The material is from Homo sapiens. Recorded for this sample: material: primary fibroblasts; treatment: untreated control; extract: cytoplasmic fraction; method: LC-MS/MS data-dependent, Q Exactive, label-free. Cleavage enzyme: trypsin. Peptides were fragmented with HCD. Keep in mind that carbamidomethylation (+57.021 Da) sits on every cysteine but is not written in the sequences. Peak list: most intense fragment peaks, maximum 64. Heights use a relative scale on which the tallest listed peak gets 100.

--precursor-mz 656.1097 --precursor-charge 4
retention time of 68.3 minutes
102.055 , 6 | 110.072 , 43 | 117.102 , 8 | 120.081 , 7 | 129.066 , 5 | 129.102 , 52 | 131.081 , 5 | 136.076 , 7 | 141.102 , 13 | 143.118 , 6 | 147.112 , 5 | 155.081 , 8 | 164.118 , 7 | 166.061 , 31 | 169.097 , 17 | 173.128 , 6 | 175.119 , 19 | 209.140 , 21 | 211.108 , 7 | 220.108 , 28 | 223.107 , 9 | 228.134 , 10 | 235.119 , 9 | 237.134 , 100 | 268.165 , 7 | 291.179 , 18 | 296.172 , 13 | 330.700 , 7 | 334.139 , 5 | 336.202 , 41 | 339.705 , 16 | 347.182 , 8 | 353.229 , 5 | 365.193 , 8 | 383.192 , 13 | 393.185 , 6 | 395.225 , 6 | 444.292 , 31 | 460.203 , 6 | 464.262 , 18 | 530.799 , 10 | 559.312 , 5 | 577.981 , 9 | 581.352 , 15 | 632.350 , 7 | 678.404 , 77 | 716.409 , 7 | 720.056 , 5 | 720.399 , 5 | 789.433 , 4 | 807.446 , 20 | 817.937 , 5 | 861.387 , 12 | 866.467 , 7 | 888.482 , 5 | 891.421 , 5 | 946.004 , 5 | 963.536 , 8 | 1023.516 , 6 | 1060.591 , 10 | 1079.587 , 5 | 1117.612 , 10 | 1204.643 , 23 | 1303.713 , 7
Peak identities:
  102.055 immonium E
  110.072 immonium H
  141.102 int(PA-CO)
  155.081 int(GP)
  169.097 int(PA)
  175.119 y(1)
  209.140 a(2)
  228.134 int(VQ)
  235.119 int(PH)
  237.134 b(2)
  268.165 int(PAV)
  291.179 y(5)²⁺
  336.202 b(3)
  339.705 y(6)²⁺
  365.193 int(HVQ)
  383.192 int(PAVD)
  395.225 y(7)-H2O²⁺
  444.292 y(4)
  464.262 b(4)
  530.799 y(10)²⁺
  559.312 y(11)²⁺
  581.352 y(5)
  632.350 b(6)
  678.404 y(6)
  716.409 y(14)²⁺
  720.056 y(22)³⁺
  789.433 y(7)-H2O
  807.446 y(7)
  946.004 y(19)²⁺
  963.536 y(9)
  1060.591 y(10)
  1079.587 y(22)²⁺
  1117.612 y(11)
  1204.643 y(12)
  1303.713 y(13)
Possible peptides:
1. VHVQPAVDTSGVKVSGPGVEPHGVLR - 0.99
Modifications: none
Chemical formula: C115H189N35O35
Calculated mass: 2620.4085 Da
Precursor mass error: +0.4 ppm
Explained intensity: 68%
From protein: Filamin-C (FLNC, Q14315)
Position in protein: 1242-1267
Species: Homo sapiens
Stretches of unproven order: V1-H2, P5-A6, D8-V12, G18-V19, G23-L25